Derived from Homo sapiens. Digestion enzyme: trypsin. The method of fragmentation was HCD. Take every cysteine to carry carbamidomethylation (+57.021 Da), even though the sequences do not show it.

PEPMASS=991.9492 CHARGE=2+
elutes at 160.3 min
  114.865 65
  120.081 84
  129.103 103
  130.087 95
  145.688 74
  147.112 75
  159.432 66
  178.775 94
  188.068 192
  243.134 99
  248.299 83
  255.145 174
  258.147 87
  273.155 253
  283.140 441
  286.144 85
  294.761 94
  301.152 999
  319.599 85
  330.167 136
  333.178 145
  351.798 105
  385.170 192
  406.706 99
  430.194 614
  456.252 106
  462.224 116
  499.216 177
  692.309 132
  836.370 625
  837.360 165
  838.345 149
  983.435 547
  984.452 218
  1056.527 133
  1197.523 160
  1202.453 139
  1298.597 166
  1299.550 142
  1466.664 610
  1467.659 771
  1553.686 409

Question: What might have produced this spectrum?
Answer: [Carbamyl]-GSLESPATDVFGSTEEGEK, confident

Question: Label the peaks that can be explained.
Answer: 120.081 = imm(F) | 129.103 = y1-H2O | 130.087 = y1-NH3 | 147.112 = y1 | 188.068 = b2 | 243.134 = int LE | 258.147 = y2-H2O | 273.155 = a3 | 283.140 = b3-H2O | 301.152 = b3 | 330.167 = int SLE | 333.178 = y3 | 385.170 = int ESPA | 430.194 = b4 | 462.224 = y4 | 499.216 = b5-H2O | 692.309 = y6 | 836.370 = y8 | 983.435 = y9 | 1197.523 = y11 | 1298.597 = y12 | 1466.664 = y14 | 1467.659 = y14 iso1 | 1553.686 = y15

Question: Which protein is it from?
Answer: 26S proteasome non-ATPase regulatory subunit 12 (PSMD12, O00232), residues 331 to 349.

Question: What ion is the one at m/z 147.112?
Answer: m/z 147.112 is y1: the last residue (K), charge 1+.

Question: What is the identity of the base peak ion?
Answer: m/z 301.152 is b3: the first 3 residues (GSL), charge 1+.